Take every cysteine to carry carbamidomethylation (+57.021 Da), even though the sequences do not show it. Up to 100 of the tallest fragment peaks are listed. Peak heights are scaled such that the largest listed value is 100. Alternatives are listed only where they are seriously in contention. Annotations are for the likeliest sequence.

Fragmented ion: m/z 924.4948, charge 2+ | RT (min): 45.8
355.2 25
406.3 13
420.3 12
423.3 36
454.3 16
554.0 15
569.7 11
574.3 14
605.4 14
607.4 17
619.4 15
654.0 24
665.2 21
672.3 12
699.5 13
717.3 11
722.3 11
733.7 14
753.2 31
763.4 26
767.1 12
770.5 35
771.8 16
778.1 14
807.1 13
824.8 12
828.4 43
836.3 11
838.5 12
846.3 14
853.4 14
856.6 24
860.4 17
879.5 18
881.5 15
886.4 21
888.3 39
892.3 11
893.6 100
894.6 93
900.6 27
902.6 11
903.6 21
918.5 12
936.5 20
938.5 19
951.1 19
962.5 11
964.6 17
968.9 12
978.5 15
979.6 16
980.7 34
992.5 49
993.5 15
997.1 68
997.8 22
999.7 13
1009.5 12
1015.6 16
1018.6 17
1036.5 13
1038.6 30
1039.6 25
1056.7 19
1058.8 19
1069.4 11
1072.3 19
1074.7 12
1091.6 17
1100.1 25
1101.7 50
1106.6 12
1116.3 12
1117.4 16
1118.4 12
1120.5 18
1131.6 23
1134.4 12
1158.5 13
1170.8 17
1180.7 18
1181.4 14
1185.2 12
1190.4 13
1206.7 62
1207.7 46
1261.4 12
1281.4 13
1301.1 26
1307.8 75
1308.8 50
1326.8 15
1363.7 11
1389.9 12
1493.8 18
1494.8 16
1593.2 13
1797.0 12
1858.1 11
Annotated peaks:
355.2	b4
406.3	y3-NH3
423.3	y3
722.3	y6
836.3	y7
838.5	b9-H2O
856.6	b9
893.6	y8
992.5	y9
993.5	y9 isotope
1074.7	y10-NH3
1091.6	y10
1180.7	b13-NH3
1206.7	y11
1207.7	y11 isotope
1307.8	y12
1308.8	y12 isotope
1326.8	b14
1493.8	y14
1494.8	y14 isotope
Leading candidate: PSAVSVTDVVGNAEVLYK [0.99]
Molecular formula: C82H134N20O28
Calculated monoisotopic mass: 1846.9676 Da
Error: +4.0 ppm
Matched intensity: 29%
Cleavages seen: 10 of 17
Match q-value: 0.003
Observed mass: 1846.975 Da
Peptide ends: one end was not made by the enzyme
Residues whose order the peaks leave open: P1-V4, S5-V6, A13-E14, L16-K18

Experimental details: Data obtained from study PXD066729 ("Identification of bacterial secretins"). The sample: organism: Microcoleus autumnalis (Phormidium autumnale); material: cell envelope. Protein digestion was performed with trypsin. Instrument: LTQ Orbitrap Elite (fragmentation by CID). Fragment tolerance: 0.5 m/z.